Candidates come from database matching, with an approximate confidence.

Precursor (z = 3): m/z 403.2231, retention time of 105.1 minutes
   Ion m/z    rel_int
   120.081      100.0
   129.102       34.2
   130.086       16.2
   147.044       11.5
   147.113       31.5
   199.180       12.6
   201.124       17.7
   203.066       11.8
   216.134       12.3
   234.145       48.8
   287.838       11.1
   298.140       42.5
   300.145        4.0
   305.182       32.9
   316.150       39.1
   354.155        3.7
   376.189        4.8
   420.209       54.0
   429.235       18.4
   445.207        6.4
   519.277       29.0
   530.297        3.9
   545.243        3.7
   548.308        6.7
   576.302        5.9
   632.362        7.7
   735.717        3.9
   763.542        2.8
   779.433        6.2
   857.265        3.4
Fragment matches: y1 +K at 147.113, y2 +S at 234.145, y3 +A at 305.182, y4 +D at 420.209, y5 +V at 519.277, y6 +L at 632.362, y7 +F at 779.433, b2 +DS at 203.066, b3 +L at 316.150, b4 +I at 429.235, b5 +F at 576.302, y1-H2O at 129.102, y1-NH3 at 130.086, y2-H2O at 216.134, b3-H2O at 298.140, a5 at 548.308, int(SL) at 201.124, imm(F) at 120.081
Proposed peptide: DSLIFLVDASK [0.99]
Modifications: none
Molecular formula: C55H90N12O18
Calculated mass: 1206.6496 Da
Error: -1.8 ppm
Protein match: X-ray repair cross-complementing protein 6 (XRCC6, P12956)
Protein positions: 36-46
Organism: Homo sapiens
Residues the ladder does not order: D1-S2

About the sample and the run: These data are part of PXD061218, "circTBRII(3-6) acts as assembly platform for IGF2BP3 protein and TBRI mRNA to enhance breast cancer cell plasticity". Organism of origin: Homo sapiens. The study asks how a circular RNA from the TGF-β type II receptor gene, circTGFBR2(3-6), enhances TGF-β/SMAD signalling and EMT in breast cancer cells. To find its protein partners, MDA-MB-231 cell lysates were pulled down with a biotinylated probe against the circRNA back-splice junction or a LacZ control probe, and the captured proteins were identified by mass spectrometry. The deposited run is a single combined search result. Sample conditions: strain: MDA-MB-231; material: cell lysate; extract: RNA pull-down with biotinylated antisense probe, on-bead tryptic digest. Protein digestion was performed with trypsin. Instrument: Orbitrap Exploris 480, HCD.